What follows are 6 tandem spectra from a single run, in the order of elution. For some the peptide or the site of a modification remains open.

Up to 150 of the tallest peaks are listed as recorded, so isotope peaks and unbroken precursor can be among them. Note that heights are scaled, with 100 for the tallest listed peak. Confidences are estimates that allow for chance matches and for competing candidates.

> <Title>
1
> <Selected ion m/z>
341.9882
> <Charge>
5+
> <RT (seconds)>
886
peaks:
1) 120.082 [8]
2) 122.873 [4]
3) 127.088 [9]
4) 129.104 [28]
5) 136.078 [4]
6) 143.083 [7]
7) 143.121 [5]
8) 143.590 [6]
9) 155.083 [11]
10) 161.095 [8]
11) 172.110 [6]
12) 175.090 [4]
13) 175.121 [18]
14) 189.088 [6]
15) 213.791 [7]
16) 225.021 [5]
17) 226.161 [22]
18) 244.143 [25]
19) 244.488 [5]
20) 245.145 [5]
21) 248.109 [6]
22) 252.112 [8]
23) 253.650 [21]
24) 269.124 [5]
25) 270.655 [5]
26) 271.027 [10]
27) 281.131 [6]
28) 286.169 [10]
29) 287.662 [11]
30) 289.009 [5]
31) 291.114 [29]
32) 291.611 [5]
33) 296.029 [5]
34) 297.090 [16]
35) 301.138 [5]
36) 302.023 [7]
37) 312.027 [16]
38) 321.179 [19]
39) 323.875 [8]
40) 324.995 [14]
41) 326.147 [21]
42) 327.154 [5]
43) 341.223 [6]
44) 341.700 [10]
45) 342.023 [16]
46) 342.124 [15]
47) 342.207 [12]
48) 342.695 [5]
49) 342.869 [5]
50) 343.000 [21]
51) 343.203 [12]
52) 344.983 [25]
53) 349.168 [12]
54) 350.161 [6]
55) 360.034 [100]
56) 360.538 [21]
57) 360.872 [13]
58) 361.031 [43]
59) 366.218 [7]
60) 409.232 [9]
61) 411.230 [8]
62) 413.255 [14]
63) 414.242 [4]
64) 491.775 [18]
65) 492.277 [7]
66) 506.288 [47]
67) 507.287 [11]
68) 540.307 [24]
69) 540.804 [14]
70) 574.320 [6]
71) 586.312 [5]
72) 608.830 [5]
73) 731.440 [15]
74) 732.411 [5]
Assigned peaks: 175.121: y1, 409.232: y3, 506.288: y4, 253.650: y4²⁺, 731.440: y6, 366.218: y6²⁺, 244.488: y6³⁺, 491.775: y9²⁺, 540.307: y10²⁺, 269.124: b4, 326.147: b5, 252.112: int(GGH), 349.168: int(PGGH), 327.154: b5 13C, 492.277: y9²⁺ 13C, 507.287: y4 13C, 540.804: y10²⁺ 13C
Call: GGGPGLSTPGGHPKPPHR
Assignment confidence: 0.90
Mods: none; Calculated monoisotopic mass: 1704.8808 Da; Termini: one end was not made by the enzyme

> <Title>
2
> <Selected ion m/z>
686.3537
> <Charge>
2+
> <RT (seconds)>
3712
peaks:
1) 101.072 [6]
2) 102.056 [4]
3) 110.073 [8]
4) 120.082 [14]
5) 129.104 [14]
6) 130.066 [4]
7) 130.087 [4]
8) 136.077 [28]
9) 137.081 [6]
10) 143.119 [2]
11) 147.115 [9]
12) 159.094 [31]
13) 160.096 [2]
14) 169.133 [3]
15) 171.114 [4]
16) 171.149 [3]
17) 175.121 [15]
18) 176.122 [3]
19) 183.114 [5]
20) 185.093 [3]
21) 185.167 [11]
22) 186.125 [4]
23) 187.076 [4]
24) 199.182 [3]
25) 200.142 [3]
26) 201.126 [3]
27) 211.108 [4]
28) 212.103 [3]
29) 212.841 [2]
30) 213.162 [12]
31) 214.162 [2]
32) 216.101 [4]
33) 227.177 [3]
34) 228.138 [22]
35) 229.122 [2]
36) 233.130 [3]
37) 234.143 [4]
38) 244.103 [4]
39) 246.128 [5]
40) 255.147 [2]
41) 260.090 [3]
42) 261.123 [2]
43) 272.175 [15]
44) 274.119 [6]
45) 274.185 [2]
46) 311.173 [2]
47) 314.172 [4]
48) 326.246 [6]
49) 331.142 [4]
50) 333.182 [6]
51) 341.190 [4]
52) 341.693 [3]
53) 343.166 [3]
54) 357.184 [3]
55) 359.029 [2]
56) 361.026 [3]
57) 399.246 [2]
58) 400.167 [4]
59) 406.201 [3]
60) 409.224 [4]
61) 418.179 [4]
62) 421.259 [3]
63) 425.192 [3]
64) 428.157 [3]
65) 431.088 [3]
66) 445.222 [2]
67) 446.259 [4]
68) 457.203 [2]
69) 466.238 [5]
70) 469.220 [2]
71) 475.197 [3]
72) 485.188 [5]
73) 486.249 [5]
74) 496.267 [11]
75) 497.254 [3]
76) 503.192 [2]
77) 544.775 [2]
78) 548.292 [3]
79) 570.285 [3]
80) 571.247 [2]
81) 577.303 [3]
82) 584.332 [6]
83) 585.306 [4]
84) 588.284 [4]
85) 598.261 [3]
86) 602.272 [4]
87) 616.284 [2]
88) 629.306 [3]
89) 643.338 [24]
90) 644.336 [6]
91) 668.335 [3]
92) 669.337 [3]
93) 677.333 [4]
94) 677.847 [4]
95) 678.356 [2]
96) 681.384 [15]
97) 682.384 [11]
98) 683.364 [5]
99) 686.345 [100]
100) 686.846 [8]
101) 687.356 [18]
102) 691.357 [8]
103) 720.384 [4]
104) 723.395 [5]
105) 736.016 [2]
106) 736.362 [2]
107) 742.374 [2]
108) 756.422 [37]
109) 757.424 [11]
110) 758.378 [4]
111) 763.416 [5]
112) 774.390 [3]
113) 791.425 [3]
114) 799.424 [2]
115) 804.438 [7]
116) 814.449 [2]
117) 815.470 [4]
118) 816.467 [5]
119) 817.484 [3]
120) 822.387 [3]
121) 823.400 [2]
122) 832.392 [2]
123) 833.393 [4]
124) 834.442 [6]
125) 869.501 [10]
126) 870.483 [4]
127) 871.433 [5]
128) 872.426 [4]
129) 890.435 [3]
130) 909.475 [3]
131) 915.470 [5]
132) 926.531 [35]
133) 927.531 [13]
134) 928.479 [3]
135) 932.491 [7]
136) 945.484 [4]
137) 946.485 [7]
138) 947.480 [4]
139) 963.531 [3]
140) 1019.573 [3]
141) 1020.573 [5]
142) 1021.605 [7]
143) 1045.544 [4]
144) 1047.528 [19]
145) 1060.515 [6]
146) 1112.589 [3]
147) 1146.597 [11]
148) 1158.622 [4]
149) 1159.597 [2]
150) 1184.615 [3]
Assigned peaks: 175.121: y1, 272.175: y2, 496.267: y4, 643.338: y5, 756.422: y6, 869.501: y7, 926.531: y8, 260.090: b3, 503.192: b5, 616.284: b6, 255.147: y2-NH3, 548.292: y9-NH3²⁺, 428.157: b4-H2O, 485.188: b5-H2O, 598.261: b6-H2O, 475.197: a5, 588.284: a6, 331.142: int(SWG), 469.220: int(FSHP), 110.073: H immonium, 120.082: F immonium, 159.094: W immonium, 160.096: W immonium 13C, 176.122: y1 13C, 644.336: y5 13C, 757.424: y6 13C, 927.531: y8 13C
Call: GDSWGILFSHPR
Assignment confidence: 0.99
Mods: none; Calculated monoisotopic mass: 1370.6731 Da; Termini: one end was not made by the enzyme

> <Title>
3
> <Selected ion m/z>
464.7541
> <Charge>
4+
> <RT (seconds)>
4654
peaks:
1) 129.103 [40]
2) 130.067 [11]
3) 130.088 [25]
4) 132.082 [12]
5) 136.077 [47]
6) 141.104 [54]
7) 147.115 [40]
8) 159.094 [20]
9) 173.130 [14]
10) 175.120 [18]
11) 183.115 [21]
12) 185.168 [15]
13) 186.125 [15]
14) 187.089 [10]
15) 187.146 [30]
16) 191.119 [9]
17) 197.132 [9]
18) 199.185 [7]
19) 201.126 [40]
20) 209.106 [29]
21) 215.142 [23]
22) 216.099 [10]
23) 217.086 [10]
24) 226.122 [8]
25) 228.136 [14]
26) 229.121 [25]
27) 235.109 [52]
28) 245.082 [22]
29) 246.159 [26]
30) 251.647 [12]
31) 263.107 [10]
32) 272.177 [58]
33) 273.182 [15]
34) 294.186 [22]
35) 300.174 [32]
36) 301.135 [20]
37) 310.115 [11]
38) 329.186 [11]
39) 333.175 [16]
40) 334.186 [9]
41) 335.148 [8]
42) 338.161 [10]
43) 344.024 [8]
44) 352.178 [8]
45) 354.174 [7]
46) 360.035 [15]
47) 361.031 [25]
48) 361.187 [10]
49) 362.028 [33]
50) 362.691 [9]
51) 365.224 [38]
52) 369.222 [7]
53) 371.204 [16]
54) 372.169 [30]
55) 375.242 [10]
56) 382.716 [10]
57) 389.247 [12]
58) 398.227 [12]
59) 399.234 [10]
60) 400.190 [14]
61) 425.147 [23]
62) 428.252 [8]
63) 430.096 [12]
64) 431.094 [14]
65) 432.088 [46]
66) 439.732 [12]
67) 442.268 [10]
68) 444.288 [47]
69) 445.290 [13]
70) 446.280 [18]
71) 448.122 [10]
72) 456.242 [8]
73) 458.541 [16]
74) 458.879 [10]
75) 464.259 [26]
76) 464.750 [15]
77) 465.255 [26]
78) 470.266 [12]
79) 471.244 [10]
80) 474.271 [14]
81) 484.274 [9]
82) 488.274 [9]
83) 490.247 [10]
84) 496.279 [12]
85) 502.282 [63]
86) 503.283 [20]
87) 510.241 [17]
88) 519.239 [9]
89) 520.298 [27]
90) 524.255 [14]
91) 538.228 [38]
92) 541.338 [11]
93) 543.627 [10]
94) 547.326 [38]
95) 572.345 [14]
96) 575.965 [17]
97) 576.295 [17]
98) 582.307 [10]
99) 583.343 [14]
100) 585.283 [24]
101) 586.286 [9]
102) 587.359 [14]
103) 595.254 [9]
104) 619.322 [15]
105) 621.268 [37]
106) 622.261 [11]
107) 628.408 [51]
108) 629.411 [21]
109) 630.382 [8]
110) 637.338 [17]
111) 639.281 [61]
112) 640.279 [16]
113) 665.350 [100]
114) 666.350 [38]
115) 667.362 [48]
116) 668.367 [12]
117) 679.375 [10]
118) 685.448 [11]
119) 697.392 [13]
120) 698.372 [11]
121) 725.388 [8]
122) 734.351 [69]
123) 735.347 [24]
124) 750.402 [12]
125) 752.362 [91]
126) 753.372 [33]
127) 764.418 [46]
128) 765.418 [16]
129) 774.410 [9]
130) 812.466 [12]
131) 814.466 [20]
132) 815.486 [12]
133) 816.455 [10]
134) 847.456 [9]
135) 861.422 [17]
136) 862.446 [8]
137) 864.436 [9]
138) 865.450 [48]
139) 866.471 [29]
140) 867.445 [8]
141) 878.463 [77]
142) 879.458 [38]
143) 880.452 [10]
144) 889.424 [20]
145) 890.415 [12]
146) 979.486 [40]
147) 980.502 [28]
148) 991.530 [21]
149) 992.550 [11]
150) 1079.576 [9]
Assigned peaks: 147.115: y1, 294.186: y2, 365.224: y3, 183.115: y3²⁺, 502.282: y4, 251.647: y4²⁺, 665.350: y5, 333.175: y5²⁺, 764.418: y6, 382.716: y6²⁺, 878.463: y7, 439.732: y7²⁺, 991.530: y8, 496.279: y8²⁺, 229.121: b2, 538.228: b5, 752.362: b7, 865.450: b8, 129.103: y1-H2O, 130.088: y1-NH3, 484.274: y4-H2O, 861.422: y7-NH3, 734.351: b7-H2O, 847.456: b8-H2O, 201.126: a2, 464.750: precursor⁴⁺, 372.169: int(YHA), 425.147: int(DGDH), 442.268: int(TLLN), 471.244: int(VYHA), 519.239: int(YHAF), 136.077: Y immonium, 503.283: y4 13C, 666.350: y5 13C, 753.372: b7 13C, 765.418: y6 13C
Call: IDGDHLTLLNVYHAFK
Assignment confidence: 0.98
Mods: none; Calculated monoisotopic mass: 1854.9628 Da; Termini: one end was not made by the enzyme

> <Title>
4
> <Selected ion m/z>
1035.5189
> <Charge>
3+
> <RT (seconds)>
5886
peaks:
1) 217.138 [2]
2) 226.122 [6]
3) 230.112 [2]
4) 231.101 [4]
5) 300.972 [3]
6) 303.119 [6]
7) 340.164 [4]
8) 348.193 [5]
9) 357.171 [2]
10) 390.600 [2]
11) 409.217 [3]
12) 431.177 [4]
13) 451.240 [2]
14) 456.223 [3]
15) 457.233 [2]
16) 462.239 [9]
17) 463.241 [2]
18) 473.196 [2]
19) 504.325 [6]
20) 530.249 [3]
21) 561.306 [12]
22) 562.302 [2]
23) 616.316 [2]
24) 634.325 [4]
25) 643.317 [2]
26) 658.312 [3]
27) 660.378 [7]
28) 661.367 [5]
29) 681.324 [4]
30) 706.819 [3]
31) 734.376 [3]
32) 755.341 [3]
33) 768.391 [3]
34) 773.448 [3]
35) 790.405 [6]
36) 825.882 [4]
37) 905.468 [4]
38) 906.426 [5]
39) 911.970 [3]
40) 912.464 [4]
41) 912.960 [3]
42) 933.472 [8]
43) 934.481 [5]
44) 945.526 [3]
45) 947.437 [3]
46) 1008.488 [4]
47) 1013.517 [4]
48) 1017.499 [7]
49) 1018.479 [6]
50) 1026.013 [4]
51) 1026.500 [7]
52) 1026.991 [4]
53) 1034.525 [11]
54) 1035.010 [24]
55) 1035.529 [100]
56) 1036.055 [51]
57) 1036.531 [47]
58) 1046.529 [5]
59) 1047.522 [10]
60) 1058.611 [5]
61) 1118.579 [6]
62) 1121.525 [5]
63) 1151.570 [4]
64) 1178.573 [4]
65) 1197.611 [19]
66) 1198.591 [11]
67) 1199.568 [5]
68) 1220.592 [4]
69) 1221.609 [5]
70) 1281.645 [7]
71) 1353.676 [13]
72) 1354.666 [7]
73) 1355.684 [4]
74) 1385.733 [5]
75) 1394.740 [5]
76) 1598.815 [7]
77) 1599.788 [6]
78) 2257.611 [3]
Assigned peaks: 348.193: y4, 462.239: y5, 561.306: y6, 660.378: y7, 773.448: y8, 933.472: y9, 1197.611: y11, 1353.676: y13, 303.119: b3, 431.177: b4, 530.249: b5, 643.317: b6, 768.391: b14²⁺, 825.882: b15²⁺, 1017.499: y10-NH3, 1221.609: y23-H2O²⁺, 755.341: b7-NH3, 1026.013: b19-H2O²⁺, 1026.500: b19-NH3²⁺, 463.241: y5 13C, 934.481: y9 13C
Call: NGMQVLEIHGVNQDDVGVYTC[+57.0215]LVVNGSGK selected as M+2
Assignment confidence: 0.85
Also possible: NGMQVLEIHGVN[+0.9840]QDDVGVYTC[+57.0215]LVVNGSGK selected as M+1 - 0.05
Mods: carbamidomethylation on C21; Calculated monoisotopic mass: 3101.4910 Da

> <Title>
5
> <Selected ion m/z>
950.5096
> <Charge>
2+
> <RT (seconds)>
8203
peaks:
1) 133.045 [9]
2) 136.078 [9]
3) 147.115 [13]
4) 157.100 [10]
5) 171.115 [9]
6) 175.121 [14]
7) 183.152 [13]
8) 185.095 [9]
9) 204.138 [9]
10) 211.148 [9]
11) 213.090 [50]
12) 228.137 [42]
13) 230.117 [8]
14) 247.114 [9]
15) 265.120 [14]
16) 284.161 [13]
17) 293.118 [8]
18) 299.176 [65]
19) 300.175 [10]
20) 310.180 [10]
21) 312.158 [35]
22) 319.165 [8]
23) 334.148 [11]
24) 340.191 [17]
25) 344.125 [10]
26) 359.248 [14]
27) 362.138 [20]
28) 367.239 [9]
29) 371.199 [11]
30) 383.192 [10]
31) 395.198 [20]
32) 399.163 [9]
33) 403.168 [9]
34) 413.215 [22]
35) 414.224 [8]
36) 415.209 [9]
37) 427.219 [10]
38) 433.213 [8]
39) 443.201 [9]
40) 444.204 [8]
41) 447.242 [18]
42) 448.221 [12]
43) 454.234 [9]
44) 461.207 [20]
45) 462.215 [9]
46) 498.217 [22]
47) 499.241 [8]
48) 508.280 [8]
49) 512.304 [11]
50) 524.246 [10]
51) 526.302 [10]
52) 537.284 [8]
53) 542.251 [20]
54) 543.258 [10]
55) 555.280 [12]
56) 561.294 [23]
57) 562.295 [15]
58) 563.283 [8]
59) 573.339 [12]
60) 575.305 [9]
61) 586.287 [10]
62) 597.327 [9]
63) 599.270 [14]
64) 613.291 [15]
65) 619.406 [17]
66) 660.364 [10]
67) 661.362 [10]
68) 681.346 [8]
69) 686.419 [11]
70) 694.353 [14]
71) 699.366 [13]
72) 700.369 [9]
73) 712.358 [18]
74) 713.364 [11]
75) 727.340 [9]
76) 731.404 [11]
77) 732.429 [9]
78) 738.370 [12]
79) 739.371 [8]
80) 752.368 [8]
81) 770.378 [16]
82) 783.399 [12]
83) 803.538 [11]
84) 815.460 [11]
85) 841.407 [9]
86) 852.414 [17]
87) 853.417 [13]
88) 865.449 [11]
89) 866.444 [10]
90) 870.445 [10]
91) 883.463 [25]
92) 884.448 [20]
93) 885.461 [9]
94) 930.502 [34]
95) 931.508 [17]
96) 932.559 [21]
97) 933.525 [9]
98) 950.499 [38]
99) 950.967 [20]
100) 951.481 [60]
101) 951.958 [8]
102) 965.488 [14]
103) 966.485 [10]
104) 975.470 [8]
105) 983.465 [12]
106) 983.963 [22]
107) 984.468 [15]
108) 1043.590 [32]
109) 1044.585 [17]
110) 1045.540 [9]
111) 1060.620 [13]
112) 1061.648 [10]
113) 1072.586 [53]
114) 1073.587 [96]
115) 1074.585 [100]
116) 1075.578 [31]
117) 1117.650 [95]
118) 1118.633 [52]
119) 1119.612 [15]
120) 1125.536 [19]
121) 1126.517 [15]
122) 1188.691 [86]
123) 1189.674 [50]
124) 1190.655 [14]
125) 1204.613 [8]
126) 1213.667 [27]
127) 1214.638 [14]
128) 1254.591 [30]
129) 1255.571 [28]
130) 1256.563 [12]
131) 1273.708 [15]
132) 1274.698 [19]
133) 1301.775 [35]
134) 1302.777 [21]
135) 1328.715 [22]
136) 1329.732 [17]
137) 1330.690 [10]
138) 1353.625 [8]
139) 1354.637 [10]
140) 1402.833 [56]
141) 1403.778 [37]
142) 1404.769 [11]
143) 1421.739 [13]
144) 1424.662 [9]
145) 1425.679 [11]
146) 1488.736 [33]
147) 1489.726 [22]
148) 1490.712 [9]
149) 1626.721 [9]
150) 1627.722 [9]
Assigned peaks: 147.115: y1, 573.339: y5, 686.419: y6, 815.460: y7, 930.502: y8, 1043.590: y9, 1213.667: y11, 1328.715: y12, 1488.736: y13, 228.137: b2, 299.176: b3, 1424.662: b13-NH3, 950.499: precursor²⁺, 133.045: C(cam) immonium, 931.508: y8 13C, 1044.585: y9 13C
Call: LNALC[+57.0215]DGLIDELNQALK
Assignment confidence: 0.90
Mods: carbamidomethylation on C5; Calculated monoisotopic mass: 1898.9772 Da; Termini: one end was not made by the enzyme

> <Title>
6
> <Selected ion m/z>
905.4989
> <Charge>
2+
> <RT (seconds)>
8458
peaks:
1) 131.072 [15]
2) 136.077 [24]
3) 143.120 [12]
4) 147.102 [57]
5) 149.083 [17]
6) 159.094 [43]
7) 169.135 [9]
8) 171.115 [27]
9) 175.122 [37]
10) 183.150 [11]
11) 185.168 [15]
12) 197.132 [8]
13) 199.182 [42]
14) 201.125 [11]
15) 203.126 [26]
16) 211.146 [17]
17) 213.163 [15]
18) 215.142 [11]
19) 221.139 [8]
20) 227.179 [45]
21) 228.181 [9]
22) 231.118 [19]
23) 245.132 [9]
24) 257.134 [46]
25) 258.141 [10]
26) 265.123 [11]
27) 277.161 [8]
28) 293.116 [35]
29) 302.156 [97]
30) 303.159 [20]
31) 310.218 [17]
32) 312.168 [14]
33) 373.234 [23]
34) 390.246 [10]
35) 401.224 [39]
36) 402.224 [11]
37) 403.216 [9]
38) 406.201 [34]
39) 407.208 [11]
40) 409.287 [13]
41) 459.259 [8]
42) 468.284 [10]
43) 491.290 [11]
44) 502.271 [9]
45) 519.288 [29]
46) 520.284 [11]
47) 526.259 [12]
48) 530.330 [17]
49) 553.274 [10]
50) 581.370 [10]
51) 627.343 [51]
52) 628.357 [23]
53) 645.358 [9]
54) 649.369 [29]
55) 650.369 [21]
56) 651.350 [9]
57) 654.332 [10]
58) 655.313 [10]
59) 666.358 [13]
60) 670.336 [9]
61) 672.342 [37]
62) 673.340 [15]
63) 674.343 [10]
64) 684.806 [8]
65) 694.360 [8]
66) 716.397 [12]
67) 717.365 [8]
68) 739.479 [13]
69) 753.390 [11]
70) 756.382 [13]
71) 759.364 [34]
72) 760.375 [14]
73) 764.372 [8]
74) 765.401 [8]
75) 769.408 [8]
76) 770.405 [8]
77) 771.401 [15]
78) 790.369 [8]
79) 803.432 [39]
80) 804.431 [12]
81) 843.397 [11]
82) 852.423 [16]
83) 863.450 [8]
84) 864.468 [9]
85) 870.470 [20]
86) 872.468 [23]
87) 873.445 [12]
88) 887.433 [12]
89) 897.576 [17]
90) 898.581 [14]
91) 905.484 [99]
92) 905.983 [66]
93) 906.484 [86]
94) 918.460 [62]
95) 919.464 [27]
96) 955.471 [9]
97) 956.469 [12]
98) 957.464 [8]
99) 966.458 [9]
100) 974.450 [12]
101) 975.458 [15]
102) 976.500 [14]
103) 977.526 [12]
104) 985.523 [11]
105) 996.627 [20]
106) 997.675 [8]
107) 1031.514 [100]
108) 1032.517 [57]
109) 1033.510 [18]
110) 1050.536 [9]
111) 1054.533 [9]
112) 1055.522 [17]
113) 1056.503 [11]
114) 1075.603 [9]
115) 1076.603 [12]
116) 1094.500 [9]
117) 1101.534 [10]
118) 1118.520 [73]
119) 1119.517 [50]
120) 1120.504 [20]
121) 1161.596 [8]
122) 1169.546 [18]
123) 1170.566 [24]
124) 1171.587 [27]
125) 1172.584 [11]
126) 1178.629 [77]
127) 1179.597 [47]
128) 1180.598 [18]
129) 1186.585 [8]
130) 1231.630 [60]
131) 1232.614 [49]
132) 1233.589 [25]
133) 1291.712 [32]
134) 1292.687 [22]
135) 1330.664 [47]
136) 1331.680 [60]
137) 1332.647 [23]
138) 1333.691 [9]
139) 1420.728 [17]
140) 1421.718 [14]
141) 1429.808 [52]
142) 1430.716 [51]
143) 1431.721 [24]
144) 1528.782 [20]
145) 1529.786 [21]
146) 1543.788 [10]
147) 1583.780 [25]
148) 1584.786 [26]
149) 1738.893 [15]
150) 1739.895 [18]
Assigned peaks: no assignments
Call: unidentified

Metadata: Origin (species): Homo sapiens. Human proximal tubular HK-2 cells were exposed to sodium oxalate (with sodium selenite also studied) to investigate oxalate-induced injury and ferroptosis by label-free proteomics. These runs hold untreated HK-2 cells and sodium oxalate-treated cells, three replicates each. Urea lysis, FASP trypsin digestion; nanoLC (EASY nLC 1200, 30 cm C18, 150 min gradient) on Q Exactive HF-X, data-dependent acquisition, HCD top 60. Recorded for this sample: strain: HK-2; material: cells. For digestion, trypsin was used. Ions fragmented via HCD.